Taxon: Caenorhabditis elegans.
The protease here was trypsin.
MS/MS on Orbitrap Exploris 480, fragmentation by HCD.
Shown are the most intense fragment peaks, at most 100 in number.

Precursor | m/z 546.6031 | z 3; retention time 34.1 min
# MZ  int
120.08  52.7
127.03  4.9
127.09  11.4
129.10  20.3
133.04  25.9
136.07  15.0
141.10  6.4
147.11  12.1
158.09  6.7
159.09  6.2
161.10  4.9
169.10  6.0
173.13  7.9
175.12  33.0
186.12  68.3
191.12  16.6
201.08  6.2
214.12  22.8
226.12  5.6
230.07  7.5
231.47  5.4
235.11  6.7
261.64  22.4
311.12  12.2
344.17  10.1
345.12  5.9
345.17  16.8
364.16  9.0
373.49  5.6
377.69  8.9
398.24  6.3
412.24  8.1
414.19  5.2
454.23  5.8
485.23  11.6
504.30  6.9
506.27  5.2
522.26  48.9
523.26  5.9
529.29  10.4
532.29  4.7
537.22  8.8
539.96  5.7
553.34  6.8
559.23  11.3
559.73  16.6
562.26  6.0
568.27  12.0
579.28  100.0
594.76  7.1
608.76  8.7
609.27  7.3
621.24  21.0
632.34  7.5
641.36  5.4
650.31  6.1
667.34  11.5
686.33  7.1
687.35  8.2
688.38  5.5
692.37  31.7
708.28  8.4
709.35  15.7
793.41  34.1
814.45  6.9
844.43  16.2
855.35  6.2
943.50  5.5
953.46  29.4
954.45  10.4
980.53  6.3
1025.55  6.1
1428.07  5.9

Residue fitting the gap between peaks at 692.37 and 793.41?
The gap amounts to 101.04; the matching residue is threonine (T) at residue mass 101.05.

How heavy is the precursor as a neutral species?
Neutral mass = 3 × (m/z − 1.00728) = 1636.787 Da.

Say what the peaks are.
{"175.12": "y(1) +R", "522.26": "y(4) +PSY", "261.64": "y(4)^2", "579.28": "y(5) +G", "692.37": "y(6) +L", "793.41": "y(7) +T", "214.12": "b(2) +NV", "414.19": "b(4) +EA", "485.23": "b(5) +A", "158.09": "y(1)-NH3", "562.26": "y(5)-NH3", "568.27": "b(6)-H2O", "667.34": "b(7)-H2O", "186.12": "a(2)", "201.08": "int(EA)", "133.04": "imm. C(cam)", "136.07": "imm. Y"}

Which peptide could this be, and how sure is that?
NVEAATVC(cam)TLGPSYR
Confidence in the match: confident, 99%
Not ruled out: -

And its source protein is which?
Paired amphipathic helix protein sin-3 (sin-3, A5JYW9), residues 792 to 806.

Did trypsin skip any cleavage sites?
No missed sites.

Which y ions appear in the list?
y1, y4, y5, y6 and y7.

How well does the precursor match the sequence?
Against the calculated m/z of 546.6032, the error is -0.3 ppm.